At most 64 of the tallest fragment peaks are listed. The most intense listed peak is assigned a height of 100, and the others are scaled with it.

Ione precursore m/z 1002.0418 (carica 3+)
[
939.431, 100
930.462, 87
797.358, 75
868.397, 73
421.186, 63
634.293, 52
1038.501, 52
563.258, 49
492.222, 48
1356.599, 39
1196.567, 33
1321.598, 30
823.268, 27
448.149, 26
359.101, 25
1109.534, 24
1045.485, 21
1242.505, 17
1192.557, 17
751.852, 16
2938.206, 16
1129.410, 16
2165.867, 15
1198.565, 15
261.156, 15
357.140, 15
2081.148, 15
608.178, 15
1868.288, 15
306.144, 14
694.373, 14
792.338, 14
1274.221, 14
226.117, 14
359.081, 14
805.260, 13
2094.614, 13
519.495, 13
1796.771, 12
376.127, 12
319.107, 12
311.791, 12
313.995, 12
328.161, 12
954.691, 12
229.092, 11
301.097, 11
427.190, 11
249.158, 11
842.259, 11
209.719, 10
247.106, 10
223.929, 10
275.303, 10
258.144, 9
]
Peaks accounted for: 261.156: y(2), 421.186: y(3), 492.222: y(4), 563.258: y(5), 634.293: y(6), 797.358: y(7), 868.397: y(8), 939.431: y(9), 1038.501: y(10), 1109.534: y(11), 1196.567: y(12), 1356.599: y(13), 448.149: b(4), 608.178: b(5), 823.268: b(7), 359.101: b(3)-H2O, 805.260: b(7)-H2O, 258.144: internal SAV, 301.097: internal C[Carbamidomethyl]SA-H2O, 306.144: internal AAY, 319.107: internal C[Carbamidomethyl]SA, 376.127: internal C[Carbamidomethyl]NT
Ranked matches:
* DTC[Carbamidomethyl]AC[Carbamidomethyl]NTGGDC[Carbamidomethyl]EC[Carbamidomethyl]FC[Carbamidomethyl]SAVAAYAAAC[Carbamidomethyl]NK (prob. 99%)
Formula: C116H178N36O46S6 | Calculated mass: 3003.1020 Da | Share of listed intensity explained: 60% | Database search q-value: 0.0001 | Species: Sparus aurata | Stretches of unproven order: D1-A4, N6-T7, G8-F14, N26-K27

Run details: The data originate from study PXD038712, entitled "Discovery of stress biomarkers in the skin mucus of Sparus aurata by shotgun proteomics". The material is from Sparus aurata. Experimental condition: material: skin mucus; treatment: hypoxia. Enzymatic digestion was performed using trypsin. Acquired on Q Exactive.